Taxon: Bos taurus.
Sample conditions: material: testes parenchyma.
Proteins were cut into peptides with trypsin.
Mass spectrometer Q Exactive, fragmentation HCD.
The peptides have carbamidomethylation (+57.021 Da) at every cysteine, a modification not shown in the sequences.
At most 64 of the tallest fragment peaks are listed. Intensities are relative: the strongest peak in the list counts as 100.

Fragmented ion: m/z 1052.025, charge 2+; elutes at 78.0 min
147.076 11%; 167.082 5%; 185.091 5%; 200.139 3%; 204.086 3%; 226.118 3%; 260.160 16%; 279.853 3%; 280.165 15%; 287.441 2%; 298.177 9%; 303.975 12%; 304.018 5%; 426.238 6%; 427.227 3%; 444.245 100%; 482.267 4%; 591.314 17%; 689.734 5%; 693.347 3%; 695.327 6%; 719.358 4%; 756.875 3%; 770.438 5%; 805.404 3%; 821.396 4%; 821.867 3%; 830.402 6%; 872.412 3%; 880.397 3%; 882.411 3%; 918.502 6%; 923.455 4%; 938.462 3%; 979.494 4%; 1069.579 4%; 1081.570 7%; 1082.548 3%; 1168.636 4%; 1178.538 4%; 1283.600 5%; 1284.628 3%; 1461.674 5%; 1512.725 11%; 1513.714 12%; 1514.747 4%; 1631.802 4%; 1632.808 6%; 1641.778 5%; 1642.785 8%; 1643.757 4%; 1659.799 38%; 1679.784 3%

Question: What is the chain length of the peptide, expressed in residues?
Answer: Length: 19 residues.

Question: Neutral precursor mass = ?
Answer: 2102.035 Da, which is the difference m/z − 1.00728 multiplied by 2.

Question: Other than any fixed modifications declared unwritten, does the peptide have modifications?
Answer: No modification to report.

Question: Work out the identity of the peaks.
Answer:
* 147.076 = y1 +Q
* 260.160 = y2 +L
* 444.245 = y4 +PS
* 591.314 = y5 +F
* 200.139 = b2 +KA
* 482.267 = b5 +PQG
* 918.502 = b9
* 1081.570 = b10 +Y
* 1512.725 = b14
* 756.875 = b14^2
* 1659.799 = b15 +F
* 830.402 = b15^2
* 426.238 = y4-18
* 280.165 = b3-17
* 1641.778 = b15-18
* 1642.785 = b15-17
* 821.396 = b15-18^2
* 1631.802 = a15
* 167.082 = int PS-18
* 185.091 = int PS
* 226.118 = int PQ
* 298.177 = int PSL
* 1632.808 = a15+i

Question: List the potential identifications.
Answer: {"KAPQGPPEIYSDTQFPSLQ": 0.99}

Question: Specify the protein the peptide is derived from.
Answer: CDV3 homolog (CDV3, E1BEM3), residues 181 to 199.

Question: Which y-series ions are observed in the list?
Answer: y1, y2, y4 and y5.